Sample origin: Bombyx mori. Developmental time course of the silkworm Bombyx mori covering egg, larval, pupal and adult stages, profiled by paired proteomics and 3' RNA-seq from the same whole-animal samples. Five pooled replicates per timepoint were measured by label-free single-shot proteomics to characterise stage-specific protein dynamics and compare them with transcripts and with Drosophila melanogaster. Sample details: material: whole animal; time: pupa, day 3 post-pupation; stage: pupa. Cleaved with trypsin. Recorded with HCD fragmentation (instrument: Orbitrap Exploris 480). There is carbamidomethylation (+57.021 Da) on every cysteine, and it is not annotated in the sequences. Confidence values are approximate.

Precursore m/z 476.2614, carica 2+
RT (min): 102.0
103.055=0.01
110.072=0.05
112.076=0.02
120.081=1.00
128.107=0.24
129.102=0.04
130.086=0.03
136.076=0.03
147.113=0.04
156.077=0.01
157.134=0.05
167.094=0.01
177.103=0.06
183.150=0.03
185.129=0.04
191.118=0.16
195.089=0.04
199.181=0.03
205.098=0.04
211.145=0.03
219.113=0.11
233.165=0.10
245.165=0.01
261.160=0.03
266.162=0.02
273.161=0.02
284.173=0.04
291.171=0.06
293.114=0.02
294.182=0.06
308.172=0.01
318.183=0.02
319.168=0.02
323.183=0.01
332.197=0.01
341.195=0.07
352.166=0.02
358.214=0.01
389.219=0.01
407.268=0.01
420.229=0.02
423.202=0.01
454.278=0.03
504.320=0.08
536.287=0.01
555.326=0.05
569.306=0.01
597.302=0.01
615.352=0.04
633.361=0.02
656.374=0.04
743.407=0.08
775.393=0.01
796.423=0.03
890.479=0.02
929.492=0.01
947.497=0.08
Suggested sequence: [Acetyl]-LYEPLFK
Assignment confidence: 75%
Measured neutral mass: 950.508 Da
Peak annotations:
120.081  imm F
128.107  a1
129.102  y1-H2O
130.086  y1-NH3
136.076  imm Y
147.113  y1
183.150  PL-CO internal
211.145  PL internal
233.165  LF-CO internal
261.160  LF internal
291.171  a2
293.114  YE internal
294.182  y2
319.168  b2
358.214  PLF internal
407.268  y3
504.320  y4
615.352  y5-H2O
633.361  y5
796.423  y6